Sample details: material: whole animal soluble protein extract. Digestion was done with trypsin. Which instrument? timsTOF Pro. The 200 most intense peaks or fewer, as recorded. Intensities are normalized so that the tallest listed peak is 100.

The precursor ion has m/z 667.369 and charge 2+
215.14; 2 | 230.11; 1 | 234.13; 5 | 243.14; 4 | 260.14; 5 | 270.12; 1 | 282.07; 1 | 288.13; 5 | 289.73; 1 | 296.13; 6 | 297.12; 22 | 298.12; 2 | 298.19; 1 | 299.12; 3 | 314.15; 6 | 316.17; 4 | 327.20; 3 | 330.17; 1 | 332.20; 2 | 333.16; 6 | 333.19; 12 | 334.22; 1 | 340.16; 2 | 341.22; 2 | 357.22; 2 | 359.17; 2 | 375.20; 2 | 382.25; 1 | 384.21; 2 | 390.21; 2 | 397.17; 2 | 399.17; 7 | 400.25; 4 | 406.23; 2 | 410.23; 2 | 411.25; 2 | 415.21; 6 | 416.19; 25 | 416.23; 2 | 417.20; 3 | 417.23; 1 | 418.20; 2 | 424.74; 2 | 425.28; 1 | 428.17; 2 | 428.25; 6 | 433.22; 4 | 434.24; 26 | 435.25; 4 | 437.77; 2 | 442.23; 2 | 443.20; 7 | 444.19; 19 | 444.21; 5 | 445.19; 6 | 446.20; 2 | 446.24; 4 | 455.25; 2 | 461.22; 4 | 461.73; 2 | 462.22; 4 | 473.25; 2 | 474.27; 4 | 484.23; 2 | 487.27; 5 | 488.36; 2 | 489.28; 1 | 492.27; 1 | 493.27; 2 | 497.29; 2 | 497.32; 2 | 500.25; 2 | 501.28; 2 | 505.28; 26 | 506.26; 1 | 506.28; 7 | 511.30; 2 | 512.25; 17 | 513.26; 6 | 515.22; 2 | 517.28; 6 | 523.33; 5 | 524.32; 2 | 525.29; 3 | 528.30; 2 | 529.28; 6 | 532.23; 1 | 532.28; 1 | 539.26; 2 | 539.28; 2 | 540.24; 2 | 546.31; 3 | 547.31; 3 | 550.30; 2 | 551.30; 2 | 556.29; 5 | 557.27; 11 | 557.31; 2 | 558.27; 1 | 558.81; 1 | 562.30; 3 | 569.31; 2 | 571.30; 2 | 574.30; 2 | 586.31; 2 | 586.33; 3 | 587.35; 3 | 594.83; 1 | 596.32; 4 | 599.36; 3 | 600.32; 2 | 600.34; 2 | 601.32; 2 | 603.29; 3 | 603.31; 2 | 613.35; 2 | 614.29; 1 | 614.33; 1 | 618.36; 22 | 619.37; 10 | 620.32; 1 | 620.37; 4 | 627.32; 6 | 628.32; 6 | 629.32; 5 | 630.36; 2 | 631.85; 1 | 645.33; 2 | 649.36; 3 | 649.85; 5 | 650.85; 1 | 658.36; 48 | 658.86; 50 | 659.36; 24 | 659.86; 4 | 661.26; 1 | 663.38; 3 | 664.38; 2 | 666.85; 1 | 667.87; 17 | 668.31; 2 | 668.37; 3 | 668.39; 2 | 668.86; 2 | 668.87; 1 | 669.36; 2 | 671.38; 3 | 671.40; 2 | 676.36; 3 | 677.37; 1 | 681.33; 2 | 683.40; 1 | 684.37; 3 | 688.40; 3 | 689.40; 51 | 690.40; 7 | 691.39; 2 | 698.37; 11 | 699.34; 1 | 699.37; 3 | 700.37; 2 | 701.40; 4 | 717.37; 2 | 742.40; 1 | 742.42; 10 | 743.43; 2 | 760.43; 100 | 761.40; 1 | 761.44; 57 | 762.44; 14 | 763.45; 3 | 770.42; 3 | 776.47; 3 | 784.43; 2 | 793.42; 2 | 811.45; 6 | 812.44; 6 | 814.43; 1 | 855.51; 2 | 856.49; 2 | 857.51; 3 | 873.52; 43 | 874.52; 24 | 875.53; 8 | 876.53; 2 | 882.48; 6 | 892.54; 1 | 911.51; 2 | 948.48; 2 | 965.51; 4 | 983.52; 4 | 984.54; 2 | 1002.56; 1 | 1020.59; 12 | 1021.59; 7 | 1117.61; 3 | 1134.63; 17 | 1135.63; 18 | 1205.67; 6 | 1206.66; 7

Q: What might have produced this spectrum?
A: QANFIAALATWK
Est. probability: 0.99

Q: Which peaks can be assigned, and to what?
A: 333.19 y_2, 434.24 y_3, 505.28 y_4, 618.36 y_5, 689.40 y_6, 760.43 y_7, 873.52 y_8, 1020.59 y_9, 1134.63 y_10, 1205.67 y_11, 314.15 b_3, 461.22 b_4, 574.30 b_5, 645.33 b_6, 316.17 y_2-NH3, 416.23 y_3-H2O, 487.27 y_4-H2O, 742.42 y_7-H2O, 855.51 y_8-H2O, 856.49 y_8-NH3, 1117.61 y_10-NH3, 558.81 y_10-H2O++, 296.13 b_3-H2O, 297.12 b_3-NH3, 443.20 b_4-H2O, 444.19 b_4-NH3, 556.29 b_5-H2O, 557.27 b_5-NH3, 627.32 b_6-H2O, 628.32 b_6-NH3, 698.37 b_7-H2O, 811.45 b_8-H2O, 882.48 b_9-H2O, 983.52 b_10-H2O, 433.22 a_4, 658.36 precursor-H2O++, 260.14 internal-TW-CO, 270.12 internal-TW-H2O, 288.13 internal-TW, 327.20 internal-AALA, 332.20 internal-FIA, 357.22 internal-ALAT, 359.17 internal-ATW, 375.20 internal-NFI, 446.24 internal-ANFI, 298.12 b_3-NH3 isotope, 417.23 y_3-H2O isotope, 435.25 y_3 isotope, 445.19 b_4-NH3 isotope, 446.20 b_4-NH3 2nd isotope, 506.28 y_4 isotope, 558.27 b_5-NH3 isotope, 619.37 y_5 isotope, 620.37 y_5 2nd isotope, 629.32 b_6-NH3 isotope, 658.86 precursor-H2O++ isotope, 659.36 precursor-H2O++ 2nd isotope, 690.40 y_6 isotope, 699.37 b_7-H2O isotope, 700.37 b_7-H2O 2nd isotope, 743.43 y_7-H2O isotope, 761.44 y_7 isotope, 762.44 y_7 2nd isotope, 874.52 y_8 isotope, 875.53 y_8 2nd isotope, 876.53 y_8 3rd isotope, 1021.59 y_9 isotope, 1135.63 y_10 isotope

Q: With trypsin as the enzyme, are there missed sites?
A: Count: 0.